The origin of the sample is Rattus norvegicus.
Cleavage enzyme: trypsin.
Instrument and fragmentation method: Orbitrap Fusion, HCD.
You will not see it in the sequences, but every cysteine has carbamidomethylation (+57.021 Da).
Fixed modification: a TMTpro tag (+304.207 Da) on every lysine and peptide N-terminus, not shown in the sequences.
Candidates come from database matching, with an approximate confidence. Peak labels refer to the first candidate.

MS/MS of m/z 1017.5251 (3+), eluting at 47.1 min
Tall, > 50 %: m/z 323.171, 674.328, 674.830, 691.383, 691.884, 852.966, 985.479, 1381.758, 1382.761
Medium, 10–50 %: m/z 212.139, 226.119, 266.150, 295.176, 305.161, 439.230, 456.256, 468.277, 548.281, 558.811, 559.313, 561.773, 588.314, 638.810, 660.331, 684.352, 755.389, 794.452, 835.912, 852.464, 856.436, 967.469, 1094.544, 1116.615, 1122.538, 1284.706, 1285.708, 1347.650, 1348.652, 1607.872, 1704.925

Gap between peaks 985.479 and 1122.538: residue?
The gap amounts to 137.059; the matching residue is histidine (H) at residue mass 137.059.

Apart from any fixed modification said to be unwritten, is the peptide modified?
No reportable modification.

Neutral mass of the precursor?
3049.553 Da = 3 × (m/z − 1.00728).

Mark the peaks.
456.256 [y4]; 794.452 [y8]; 1116.615 [y11]; 558.811 [y11++]; 1284.706 [y13]; 1381.758 [y14]; 691.383 [y14++]; 852.464 [y17++]; 468.277 [b1]; 684.352 [b3]; 755.389 [b4]; 856.436 [b5]; 985.479 [b6]; 1122.538 [b7]; 561.773 [b7++]; 638.810 [b9++]; 1347.650 [b10]; 674.328 [b10++]; 439.230 [y4-NH3]; 967.469 [b6-H2O]; 1094.544 [a7]; 226.119 [int. PQ]; 266.150 [int. APP]; 323.171 [int. PPQ]; 548.281 [int. PGAPPQ]; 588.314 [int. PPQPPA]; 559.313 [y11++ M+1]; 674.830 [b10++ M+1]; 691.884 [y14++ M+1]; 852.966 [y17++ M+1]; 1285.708 [y13 M+1]; 1348.652 [b10 M+1]; 1382.761 [y14 M+1]

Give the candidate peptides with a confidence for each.
YSEATEHPGAPPQPPAPPQPGLAPPSR - high

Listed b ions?
b1, b3, b4, b5, b6, b7, b9 and b10.

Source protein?
Microtubule-associated protein 6 (Map6, Q63560), residues 33 to 59.

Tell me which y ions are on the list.
y4, y8, y11, y13, y14 and y17.

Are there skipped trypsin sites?
None were missed.